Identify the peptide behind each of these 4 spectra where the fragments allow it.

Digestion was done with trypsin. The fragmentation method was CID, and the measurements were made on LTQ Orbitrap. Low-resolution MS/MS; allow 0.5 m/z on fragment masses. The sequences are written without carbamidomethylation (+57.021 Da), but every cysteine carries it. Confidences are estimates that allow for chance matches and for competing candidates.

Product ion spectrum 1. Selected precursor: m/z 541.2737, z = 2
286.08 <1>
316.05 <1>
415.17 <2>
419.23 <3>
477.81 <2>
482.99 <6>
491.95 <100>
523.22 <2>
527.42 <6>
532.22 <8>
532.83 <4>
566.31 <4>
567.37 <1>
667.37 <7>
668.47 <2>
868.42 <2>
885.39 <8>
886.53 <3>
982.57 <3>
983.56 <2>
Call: LVAMTM[Oxidation]GSGAK
Estimated confidence: probable
Not ruled out: none found
Mods: oxidation on M6; Precursor error: +1.9 ppm; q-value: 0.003
Marked peaks:
parent-H2O++ 532.22
y(7) 667.37
y(6) 566.31
y(5) 419.23
y(7) iso1 668.47
y(6) iso1 567.37

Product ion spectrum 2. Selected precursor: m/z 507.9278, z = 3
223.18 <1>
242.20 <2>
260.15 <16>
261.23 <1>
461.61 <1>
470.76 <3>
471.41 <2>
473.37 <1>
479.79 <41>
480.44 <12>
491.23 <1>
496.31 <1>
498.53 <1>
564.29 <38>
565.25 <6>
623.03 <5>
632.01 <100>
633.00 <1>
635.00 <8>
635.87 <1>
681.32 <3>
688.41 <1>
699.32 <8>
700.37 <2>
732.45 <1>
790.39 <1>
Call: RYEDPETQKDIK
Estimated confidence: probable
Not ruled out: none found
Mods: none; Precursor error: +9.5 ppm; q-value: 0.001
Marked peaks:
b(10)++ 632.01
y(8)++ 479.79
b(4) 564.29
y(2) 260.15
b(4) iso1 565.25
b(10)-H2O++ 623.03
y(8)-H2O++ 470.76
y(2)-H2O 242.20
b(6) 790.39

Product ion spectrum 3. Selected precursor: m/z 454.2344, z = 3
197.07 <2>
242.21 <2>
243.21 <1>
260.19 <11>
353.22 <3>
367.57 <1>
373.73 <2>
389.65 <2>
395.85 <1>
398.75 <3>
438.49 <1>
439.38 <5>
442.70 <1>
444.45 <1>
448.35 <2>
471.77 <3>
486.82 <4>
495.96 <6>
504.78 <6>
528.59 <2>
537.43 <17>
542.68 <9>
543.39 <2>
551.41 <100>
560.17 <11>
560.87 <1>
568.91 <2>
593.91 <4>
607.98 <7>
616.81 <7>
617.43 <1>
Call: not identified

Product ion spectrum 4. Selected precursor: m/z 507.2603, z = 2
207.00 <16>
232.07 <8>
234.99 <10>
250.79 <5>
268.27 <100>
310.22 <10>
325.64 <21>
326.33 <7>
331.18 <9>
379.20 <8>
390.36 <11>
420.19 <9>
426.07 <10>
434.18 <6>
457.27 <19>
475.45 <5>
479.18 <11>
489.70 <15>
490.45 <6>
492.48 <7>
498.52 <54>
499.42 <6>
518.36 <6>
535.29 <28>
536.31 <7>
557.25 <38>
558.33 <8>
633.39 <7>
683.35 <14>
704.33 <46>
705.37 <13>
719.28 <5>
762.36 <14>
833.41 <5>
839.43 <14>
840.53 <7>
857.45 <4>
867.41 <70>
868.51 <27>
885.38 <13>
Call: SSRPEFYK
Estimated confidence: favoured
Not ruled out: none found
Marked peaks:
b(7) 867.41
parent-H2O++ 498.52
b(6) 704.33
b(5) 557.25
b(7) iso1 868.51
y(3) 457.27
y(6) 839.43
y(5) 683.35
b(6) iso1 705.37
y(2) 310.22
y(6)++ 420.19
b(3) 331.18
b(5) iso1 558.33
y(6) iso1 840.53
b(7)++ 434.18